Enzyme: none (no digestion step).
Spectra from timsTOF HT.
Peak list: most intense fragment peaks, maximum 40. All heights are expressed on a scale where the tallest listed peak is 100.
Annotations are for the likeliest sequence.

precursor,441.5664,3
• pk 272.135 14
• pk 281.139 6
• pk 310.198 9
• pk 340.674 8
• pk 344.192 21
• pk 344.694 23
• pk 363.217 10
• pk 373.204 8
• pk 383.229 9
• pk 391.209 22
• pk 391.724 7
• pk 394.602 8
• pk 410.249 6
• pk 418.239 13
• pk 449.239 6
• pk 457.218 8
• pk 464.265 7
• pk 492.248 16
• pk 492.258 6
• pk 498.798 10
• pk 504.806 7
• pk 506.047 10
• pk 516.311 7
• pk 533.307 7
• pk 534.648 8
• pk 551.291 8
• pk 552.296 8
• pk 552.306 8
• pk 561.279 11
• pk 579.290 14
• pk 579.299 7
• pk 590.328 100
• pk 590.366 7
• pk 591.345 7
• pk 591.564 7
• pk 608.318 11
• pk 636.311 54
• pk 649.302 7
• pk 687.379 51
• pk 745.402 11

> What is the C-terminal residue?
Serine, i.e. S.

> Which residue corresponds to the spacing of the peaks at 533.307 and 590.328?
Here the gap is 57.021, a match for glycine (G) with its residue mass of 57.021.

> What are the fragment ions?
y7++ = 344.192, a3 = 363.217, b3 = 391.209, a4 = 464.265, b4 = 492.258, y5 = 533.307, a5 = 551.291, b5-H2O = 561.279, b5 = 579.290, y6 = 590.328, a6 = 608.318, b6 = 636.311, y7 = 687.379

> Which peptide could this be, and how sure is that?
  RSFTSGPGARISS 99%

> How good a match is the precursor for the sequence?
The calculated value is m/z 441.5652, and the resulting error is +2.6 ppm.

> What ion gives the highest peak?
The identity of the m/z 590.328 peak is y6: the last 6 residues (GARISS), charge 1+.